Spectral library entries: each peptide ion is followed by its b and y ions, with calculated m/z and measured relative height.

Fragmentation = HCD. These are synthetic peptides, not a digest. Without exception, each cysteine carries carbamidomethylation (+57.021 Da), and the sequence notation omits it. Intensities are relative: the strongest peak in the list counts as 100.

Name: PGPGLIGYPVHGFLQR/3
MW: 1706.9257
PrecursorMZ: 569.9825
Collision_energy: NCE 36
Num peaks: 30
155.081 54 b2
175.119 18 y1
252.134 1 b3
303.178 5 y2
309.156 15 b4
379.209 76 y6²⁺
416.262 6 y3
422.240 20 b5
428.743 6 y7²⁺
477.269 52 y8²⁺
535.324 8 b6
558.801 9 y9²⁺
563.330 15 y4
587.312 16 y10²⁺
592.345 13 b7
620.352 96 y5
643.854 19 y11²⁺
700.396 5 y12²⁺
728.907 6 y13²⁺
755.409 13 b8
757.410 77 y6
777.433 2 y14²⁺
805.944 1 y15²⁺
852.461 3 b9
856.479 19 y7
951.530 2 b10
953.532 100 y8
1116.595 8 y9
1173.616 38 y10
1286.700 9 y11

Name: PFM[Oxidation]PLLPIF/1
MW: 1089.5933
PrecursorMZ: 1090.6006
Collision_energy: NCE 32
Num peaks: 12
166.086 1 y1
245.128 30 b2
279.170 2 y2
376.223 20 y3
392.164 100 b3
489.217 10 b4
489.307 5 y4
602.301 36 b5
699.444 4 y6
715.385 12 b6
812.438 3 b7
925.522 1 b8

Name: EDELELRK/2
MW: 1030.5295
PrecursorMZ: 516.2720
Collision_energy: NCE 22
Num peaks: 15
147.113 18 y1
245.077 19 b2
303.214 8 y2
329.716 8 y5²⁺
374.119 25 b3
394.237 100 y6²⁺
416.298 34 y3
443.219 4 b7²⁺
451.751 29 y7²⁺
487.203 8 b4
545.341 53 y4
616.246 3 b5
658.425 38 y5
787.467 30 y6
885.431 24 b7

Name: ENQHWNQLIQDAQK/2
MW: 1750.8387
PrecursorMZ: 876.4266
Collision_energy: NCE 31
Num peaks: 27
147.113 53 y1
244.093 40 b2
275.171 39 y2
346.208 98 y3
372.151 26 b3
461.235 84 y4
469.199 8 b7²⁺
509.210 95 b4
525.741 16 b8²⁺
582.283 11 b9²⁺
589.294 100 y5
690.855 60 y11²⁺
695.290 65 b5
702.378 68 y6
809.333 36 b6
811.905 8 y13²⁺
815.462 39 y7
937.391 59 b7
943.521 24 y8
1050.475 75 b8
1057.564 88 y9
1163.559 52 b9
1243.643 86 y10
1291.618 15 b10
1380.702 16 y11
1406.645 17 b11
1477.682 6 b12

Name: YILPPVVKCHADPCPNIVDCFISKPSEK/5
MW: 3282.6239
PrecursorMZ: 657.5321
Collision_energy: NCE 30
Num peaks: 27
147.113 14 y1
277.155 100 b2
390.239 12 b3
394.729 2 y7²⁺
437.220 2 y11³⁺
460.240 61 y4
468.263 4 y8²⁺
545.280 12 y14³⁺
548.279 25 y9²⁺
588.335 14 y5
605.792 33 y10²⁺
630.974 10 y16³⁺
655.326 45 y11²⁺
675.367 57 y6
697.368 8 b12²⁺
711.869 20 y12²⁺
768.890 8 y13²⁺
788.451 31 y7
817.416 55 y14²⁺
825.910 12 b14²⁺
931.458 12 b16²⁺
933.121 20 y24³⁺
935.520 18 y8
945.958 14 y16²⁺
1095.550 16 y9
1210.577 27 y10
1309.646 8 y11

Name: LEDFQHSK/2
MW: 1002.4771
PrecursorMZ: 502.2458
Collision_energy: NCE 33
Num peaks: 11
147.113 49 y1
234.145 18 y2
243.134 28 b2
358.161 11 b3
371.204 44 y3
381.182 7 y6²⁺
445.704 7 y7²⁺
499.262 12 y4
646.331 32 y5
761.358 100 y6
890.400 55 y7

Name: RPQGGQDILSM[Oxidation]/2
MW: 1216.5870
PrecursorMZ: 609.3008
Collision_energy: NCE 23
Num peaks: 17
166.053 34 y1
253.085 93 y2
254.161 4 b2
366.169 29 y3
370.178 2 b7²⁺
382.220 1 b3
426.720 8 b8²⁺
479.253 2 y4
483.262 13 b9²⁺
526.778 14 b10²⁺
624.321 3 b6
739.348 11 b7
836.382 1 y8
852.432 47 b8
964.440 2 y9
965.516 100 b9
1052.548 32 b10

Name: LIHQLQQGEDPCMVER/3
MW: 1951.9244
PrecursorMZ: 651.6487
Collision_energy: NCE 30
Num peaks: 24
175.119 17 y1
227.175 6 b2
304.162 8 y2
364.234 11 b3
367.221 7 b6²⁺
396.181 53 y6²⁺
403.230 13 y3
431.251 2 b7²⁺
453.694 6 y7²⁺
459.761 2 b8²⁺
492.293 21 b4
534.270 18 y4
605.377 19 b5
630.323 6 b11²⁺
694.301 24 y5
733.436 17 b6
791.354 100 y6
861.494 7 b7
906.381 21 y7
918.516 5 b8
1035.423 5 y8
1047.558 2 b9
1092.445 12 y9
1162.585 7 b10

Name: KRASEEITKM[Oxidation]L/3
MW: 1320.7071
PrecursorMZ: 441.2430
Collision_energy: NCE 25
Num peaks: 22
132.102 15 y1
254.644 6 y4²⁺
279.137 29 y2
286.661 15 b5²⁺
311.186 19 y5²⁺
351.182 57 b6²⁺
375.707 3 y6²⁺
407.232 18 y3
407.725 62 b7²⁺
443.272 3 b4
458.248 10 b8²⁺
508.280 100 y4
522.296 63 b9²⁺
572.315 11 b5
595.814 20 b10²⁺
597.313 8 y10²⁺
621.364 35 y5
701.358 29 b6
750.407 9 y6
814.442 5 b7
915.489 4 b8
1043.584 3 b9

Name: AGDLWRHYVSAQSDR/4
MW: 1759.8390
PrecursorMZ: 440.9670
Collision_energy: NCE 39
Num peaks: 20
129.066 12 b2
175.119 95 y1
189.093 3 y3²⁺
244.093 20 b3
290.146 25 y2
332.156 3 y6²⁺
350.182 3 b6²⁺
357.177 3 b4
377.178 100 y3
418.712 38 b7²⁺
500.243 32 b8²⁺
505.237 15 y4
543.256 2 b5
549.778 8 b9²⁺
576.274 6 y5
663.306 14 y6
699.357 25 b6
762.374 3 y7
836.416 38 b7
999.480 6 b8

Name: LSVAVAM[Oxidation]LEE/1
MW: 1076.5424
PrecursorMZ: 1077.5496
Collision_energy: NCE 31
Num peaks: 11
201.123 10 b2
277.103 11 y2
300.192 32 b3
371.229 100 b4
470.297 35 b5
537.222 40 y4
541.334 33 b6
608.260 26 y5
688.370 37 b7
707.328 8 y6
801.454 13 b8

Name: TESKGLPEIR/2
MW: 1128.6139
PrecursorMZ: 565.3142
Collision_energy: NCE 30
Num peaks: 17
175.119 18 y1
231.098 33 b2
288.203 90 y2
318.130 7 b3
406.753 14 y7²⁺
417.246 1 y3
446.225 2 b4
450.269 52 y8²⁺
503.246 3 b5
514.298 58 y4
514.790 4 y9²⁺
616.330 12 b6
627.382 12 y5
684.404 100 y6
812.499 15 y7
842.425 9 b8
899.531 42 y8